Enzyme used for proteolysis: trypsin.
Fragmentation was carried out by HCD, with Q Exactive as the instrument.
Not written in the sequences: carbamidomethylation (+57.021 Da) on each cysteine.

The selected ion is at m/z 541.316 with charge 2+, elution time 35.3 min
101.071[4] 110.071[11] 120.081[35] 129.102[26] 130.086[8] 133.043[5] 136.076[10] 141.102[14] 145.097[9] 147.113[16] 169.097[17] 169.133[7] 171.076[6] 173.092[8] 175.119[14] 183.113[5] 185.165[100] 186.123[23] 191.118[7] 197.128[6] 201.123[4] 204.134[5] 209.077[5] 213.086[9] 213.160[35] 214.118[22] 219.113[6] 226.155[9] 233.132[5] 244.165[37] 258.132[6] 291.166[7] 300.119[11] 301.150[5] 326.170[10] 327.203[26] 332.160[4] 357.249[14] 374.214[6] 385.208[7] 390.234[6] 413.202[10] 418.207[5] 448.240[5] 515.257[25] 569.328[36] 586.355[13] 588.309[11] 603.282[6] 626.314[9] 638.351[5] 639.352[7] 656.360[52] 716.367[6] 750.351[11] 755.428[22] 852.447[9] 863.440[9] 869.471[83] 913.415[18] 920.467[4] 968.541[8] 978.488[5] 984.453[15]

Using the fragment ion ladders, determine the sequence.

With a charge of 2+, the precursor at m/z 541.316 amounts to 1080.617 Da as a neutral molecule.

Reading the y ions from the C-terminus, with water plus a proton (19.018) as the start:
y1 147.113: +128.095 = K
y2 244.165: +97.052 = P
y3 357.249: +113.084 = L/I
y5 569.328: +212.079 = possibly D + P (order not shown)
y6 656.360: +87.032 = S
y7 755.428: +99.068 = V
y8 869.471: +114.043 = N
y9 968.541: +99.070 = V
Interval from the last y ion to the full peptide (MH+): 113.08 = L/I

b ions read from the N-terminal end; the starting point is a proton (1.007):
b2 213.160: +212.153 = possibly L/I + V (order not shown)
b3 327.203: +114.043 = N

These steps get as far as LVNVS[212.079 Da]LPK, leaving the gaps open. L is written for L/I.

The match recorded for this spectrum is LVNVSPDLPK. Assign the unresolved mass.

212.079 Da is PD, whose residues add up to 212.080.
Its calculated mass is 1080.618 Da, and the precursor gives 1080.617.

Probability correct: 0.99
Matched peaks:
y1-H2O	129.102
y1-NH3	130.086
y1	147.113
a2	185.165
int VN-CO	186.123
int PD	213.086
b2	213.160
int VN	214.118
y2-H2O	226.155
y2	244.165
int SPD	300.119
int NVS	301.150
int PDL	326.170
b3	327.203
y3	357.249
int SPDL	413.202
y5	569.328
y6-H2O	638.351
y6	656.360
y7	755.428
y8-NH3	852.447
y8	869.471
y9	968.541